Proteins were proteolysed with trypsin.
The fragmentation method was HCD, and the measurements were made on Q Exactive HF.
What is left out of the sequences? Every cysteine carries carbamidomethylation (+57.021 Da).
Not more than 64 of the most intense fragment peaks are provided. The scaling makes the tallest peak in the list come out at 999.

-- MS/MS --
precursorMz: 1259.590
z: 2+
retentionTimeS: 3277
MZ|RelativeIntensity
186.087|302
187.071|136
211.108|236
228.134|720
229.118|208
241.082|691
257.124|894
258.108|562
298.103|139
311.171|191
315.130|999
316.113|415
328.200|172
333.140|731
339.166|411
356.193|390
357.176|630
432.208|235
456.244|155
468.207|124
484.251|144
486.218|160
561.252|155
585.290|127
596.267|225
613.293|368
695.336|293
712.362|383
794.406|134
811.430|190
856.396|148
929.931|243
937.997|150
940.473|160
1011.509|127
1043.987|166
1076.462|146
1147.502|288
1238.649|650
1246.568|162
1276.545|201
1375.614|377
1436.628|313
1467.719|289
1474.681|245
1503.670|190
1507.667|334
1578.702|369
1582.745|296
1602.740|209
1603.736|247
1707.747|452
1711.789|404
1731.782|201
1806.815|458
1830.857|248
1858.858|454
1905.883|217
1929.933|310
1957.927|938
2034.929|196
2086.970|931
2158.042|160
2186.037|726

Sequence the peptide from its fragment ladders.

In neutral form, the 2+ precursor at m/z 1259.590 has a mass of 2517.165 Da.

Stepping through the y ions from the C-terminus, beginning from water plus a proton (19.018):
y? 333.140: +314.122 = a gap, perhaps Q + W
y? 432.208: +99.068 = V
y? 561.252: +129.044 = E
y? 1436.628: +875.376 = a gap that this step does not resolve
y? 1507.667: +71.039 = A
y? 1578.702: +71.035 = A
y? 1707.747: +129.045 = E
y? 1806.815: +99.068 = V
y? 1905.883: +99.068 = V
y? 2034.929: +129.046 = E
Gap between the last y ion and the whole peptide (MH+): 483.24 = a gap that this step does not resolve

b-ion series, N-terminus onward, starting at 1.007 (a proton):
b2 186.087: +185.080 = a gap, perhaps A + N, or G + Q
b3 257.124: +71.037 = A
b4 356.193: +99.069 = V
b5 484.251: +128.058 = Q
b6 613.293: +129.042 = E
b7 712.362: +99.069 = V
b8 811.430: +99.068 = V
b9 940.473: +129.043 = E
b10 1011.509: +71.036 = A
b12 1238.649: +227.140 = a gap, perhaps A + R, or L/I + N, or Q + V
b? 1467.719: +229.070 = a gap, perhaps D + N
b? 1582.745: +115.026 = D
b? 1711.789: +129.044 = E
b? 1858.858: +147.069 = F
b? 1957.927: +99.069 = V
b? 2086.970: +129.043 = E
b? 2186.037: +99.067 = V
Final b -> MH+ less water: 314.13 = a gap, perhaps Q + W

Joining the ladders at b 1238.649 and y 1436.628: 156.10 = R

Sequence with mass gaps: [185.080 Da]AVQEVVEAAR[229.070 Da]DEFVEV[314.122 Da].

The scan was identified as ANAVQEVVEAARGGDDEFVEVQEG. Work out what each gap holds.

185.080 = AN (calculated 185.080)
229.070 = GGD (calculated 229.070)
314.122 = QEG (calculated 314.123)
Total: 2517.162 Da calculated, 2517.165 Da from the precursor.

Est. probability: 99%
Peak identities: b2 = 186.087 | y2-H2O = 187.071 | internal-EV-H2O = 211.108 | internal-VQ = 228.134 | internal-EV = 229.118 | b3 = 257.124 | internal-QE = 258.108 | y3-H2O = 315.130 | y3-NH3 = 316.113 | a4 = 328.200 | y3 = 333.140 | b4-NH3 = 339.166 | b4 = 356.193 | internal-VQE = 357.176 | y4 = 432.208 | internal-VQEV = 456.244 | b5 = 484.251 | internal-EVQE = 486.218 | y5 = 561.252 | b6-NH3 = 596.267 | b6 = 613.293 | b7-NH3 = 695.336 | b7 = 712.362 | b8-NH3 = 794.406 | b8 = 811.430 | b17++ = 856.396 | b18++ = 929.931 | b9 = 940.473 | b10 = 1011.509 | b20++ = 1043.987 | b12 = 1238.649 | y13 = 1436.628 | b15 = 1467.719 | y14 = 1507.667 | y15 = 1578.702 | b16 = 1582.745 | y16 = 1707.747 | b17 = 1711.789 | y17 = 1806.815 | a18 = 1830.857 | b18 = 1858.858 | y18 = 1905.883 | a19 = 1929.933 | b19 = 1957.927 | y19 = 2034.929 | b20 = 2086.970 | a21 = 2158.042 | b21 = 2186.037